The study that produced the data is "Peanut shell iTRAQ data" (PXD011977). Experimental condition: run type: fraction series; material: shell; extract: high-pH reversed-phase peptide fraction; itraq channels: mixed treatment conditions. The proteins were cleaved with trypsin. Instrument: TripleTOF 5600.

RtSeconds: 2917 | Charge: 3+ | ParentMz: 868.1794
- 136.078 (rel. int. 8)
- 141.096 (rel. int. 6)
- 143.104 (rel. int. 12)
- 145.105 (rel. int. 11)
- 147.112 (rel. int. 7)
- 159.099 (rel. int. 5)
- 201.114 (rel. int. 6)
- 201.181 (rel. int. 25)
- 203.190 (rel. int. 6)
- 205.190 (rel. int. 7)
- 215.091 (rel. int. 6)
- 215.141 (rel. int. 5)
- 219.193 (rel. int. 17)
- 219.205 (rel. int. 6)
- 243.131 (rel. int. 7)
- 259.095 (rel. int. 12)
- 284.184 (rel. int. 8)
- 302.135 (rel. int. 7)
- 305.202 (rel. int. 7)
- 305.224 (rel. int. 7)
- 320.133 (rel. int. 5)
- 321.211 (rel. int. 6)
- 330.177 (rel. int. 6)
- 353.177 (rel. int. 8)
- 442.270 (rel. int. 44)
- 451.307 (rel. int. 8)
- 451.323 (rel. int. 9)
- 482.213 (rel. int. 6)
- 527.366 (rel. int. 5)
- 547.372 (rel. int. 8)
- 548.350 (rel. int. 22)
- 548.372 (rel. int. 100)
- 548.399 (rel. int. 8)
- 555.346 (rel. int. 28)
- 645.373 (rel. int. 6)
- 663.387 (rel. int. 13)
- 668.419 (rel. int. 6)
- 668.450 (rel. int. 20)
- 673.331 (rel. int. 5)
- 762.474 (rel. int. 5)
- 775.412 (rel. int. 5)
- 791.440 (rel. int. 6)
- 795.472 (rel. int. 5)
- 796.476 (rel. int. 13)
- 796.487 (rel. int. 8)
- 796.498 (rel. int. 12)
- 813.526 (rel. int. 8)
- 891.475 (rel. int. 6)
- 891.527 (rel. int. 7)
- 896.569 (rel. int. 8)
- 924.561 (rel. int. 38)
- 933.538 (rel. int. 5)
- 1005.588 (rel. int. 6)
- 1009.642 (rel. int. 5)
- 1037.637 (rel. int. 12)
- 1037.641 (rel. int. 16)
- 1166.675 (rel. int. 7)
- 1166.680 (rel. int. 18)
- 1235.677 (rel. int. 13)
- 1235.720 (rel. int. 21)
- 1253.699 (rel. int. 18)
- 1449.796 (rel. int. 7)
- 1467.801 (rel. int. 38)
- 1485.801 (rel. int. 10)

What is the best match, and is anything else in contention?
[+304.2054]-HILQQLESMTIIEVDPK[+304.2054]
Reliability: 99%

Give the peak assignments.
215.141 = internal-TI; 442.270 = b(1); 451.323 = y(1); 527.366 = a(2); 548.372 = y(2); 555.346 = b(2); 663.387 = y(3); 668.450 = b(3); 762.474 = y(4); 791.440 = b(11)-NH3++; 796.498 = b(4); 924.561 = b(5); 1009.642 = a(6); 1037.641 = b(6); 1166.680 = b(7); 1235.720 = b(8)-H2O; 1253.699 = b(8); 1467.801 = b(10)-H2O; 1485.801 = b(10)

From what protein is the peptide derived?
40S ribosomal protein (Ahy_A04g017556, A0A445DBF3), residues 134 to 150 (not unique: other genes encoding it, 1).